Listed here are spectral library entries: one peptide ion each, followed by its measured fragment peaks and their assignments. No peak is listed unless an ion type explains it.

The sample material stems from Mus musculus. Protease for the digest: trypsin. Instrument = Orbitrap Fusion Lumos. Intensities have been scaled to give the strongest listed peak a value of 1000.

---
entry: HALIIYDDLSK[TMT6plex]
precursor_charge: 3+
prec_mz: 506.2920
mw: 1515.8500
masses: [136.076,181.109,183.113,185.129,199.181,201.124,209.104,227.176,230.171,231.061,251.103,279.098,298.213,304.177,322.188,376.276,394.125,407.277,417.262,435.272,445.297,463.308,520.361,548.356,558.382,576.393,673.409,691.420,711.420,788.437,806.446,941.472]
heights: [668,91,19,29,18,83,490,26,351,21,35,75,32,318,419,373,49,132,21,498,27,1000,53,182,15,114,17,73,20,23,43,36]
ann: ["Y immonium","a(2)+","int. LS-H2O","int. AL","int. LI-CO","int. LS","b(2)+","int. LI","intact tag","int. DD","int. YD-CO","int. YD","int. ALI","b(3)-H2O+","b(3)+","y(1)+","int. YDD","a(4)+","b(4)-H2O+","b(4)+","y(2)-H2O+","y(2)+","a(5)+","b(5)+","y(3)-H2O+","y(3)+","y(4)-H2O+","y(4)+","b(6)+","y(5)-H2O+","y(5)+","b(8)+"]
Probability: 0.99

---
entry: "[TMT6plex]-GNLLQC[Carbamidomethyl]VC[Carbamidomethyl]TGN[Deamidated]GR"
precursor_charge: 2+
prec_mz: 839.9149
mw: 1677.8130
masses: [133.043,158.093,175.119,215.114,230.171,232.141,259.197,287.192,329.157,347.168,373.240,401.235,486.325,505.237,514.320,599.409,627.404,665.267,727.468,755.463,887.498,915.494,924.369,1014.553,1165.508]
heights: [100,115,219,107,975,1000,69,143,45,62,112,315,217,43,379,51,284,56,59,208,104,96,41,49,47]
ann: ["C(cam) immonium","y(1)-NH3+","y(1)+","y(2)-NH3+","intact tag","y(2)+","a(1)+","b(1)+","y(3)-H2O+","y(3)+","a(2)+","b(2)+","a(3)+","y(5)+","b(3)+","a(4)+","b(4)+","y(6)+","a(5)+","b(5)+","a(6)+","b(6)+","y(8)+","b(7)+","y(10)+"]
Probability: 0.99

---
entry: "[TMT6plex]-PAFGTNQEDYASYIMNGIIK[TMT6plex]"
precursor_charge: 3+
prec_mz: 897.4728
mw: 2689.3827
masses: [120.081,136.076,159.077,172.072,205.098,223.108,230.171,245.077,246.091,249.160,251.103,258.109,277.155,279.098,303.113,370.266,376.276,398.261,416.198,489.361,517.335,545.329,602.351,602.445,659.466,675.404,685.388,703.398,756.484,773.509,817.441,887.522,904.548,945.498,1017.633,1074.541,1172.544,1189.568,1423.662,1492.687,1493.692]
heights: [34,1000,38,42,31,68,521,36,30,55,151,29,32,57,92,60,631,327,32,603,63,333,207,82,233,46,63,227,45,178,224,59,154,120,62,122,70,498,34,69,113]
ann: ["F immonium","Y immonium","int. GT","int. NG","int. FG","int. SY-CO","intact tag","int. ED","int. MN","int. YI-CO","int. SY","int. QE","int. YI","int. DY","int. MNG","a(2)+","y(1)+","b(2)+","int. IMNG","y(2)+","a(3)+","b(3)+","b(4)+","y(3)+","y(4)+","a(5)+","b(5)-H2O+","b(5)+","y(5)-NH3+","y(5)+","b(6)+","y(6)-NH3+","y(6)+","b(7)+","y(7)+","b(8)+","b(9)-NH3+","b(9)+","b(11)+","b(12)-H2O+","b(12)-H2O+ 13C"]
Probability: 0.99

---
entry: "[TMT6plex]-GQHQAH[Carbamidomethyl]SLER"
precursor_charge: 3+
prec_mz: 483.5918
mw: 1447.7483
masses: [158.093,175.119,230.171,276.659,287.135,287.192,304.163,340.688,349.684,387.256,415.251,417.246,473.247,504.278,516.763,524.315,552.310,652.375,680.367,698.357,751.404,769.395]
heights: [234,868,238,71,107,269,64,138,88,453,1000,139,94,457,63,215,330,65,120,144,74,137]
ann: ["y(1)-NH3+","y(1)+","intact tag","b(3)++","y(2)-NH3+","b(1)+","y(2)+","b(4)++","y(5)++","a(2)+","b(2)+","y(3)+","b(6)++","y(4)+","b(7)++","a(3)+","b(3)+","a(4)+","b(4)+","y(5)+","b(5)+","y(6)+"]
Probability: 0.85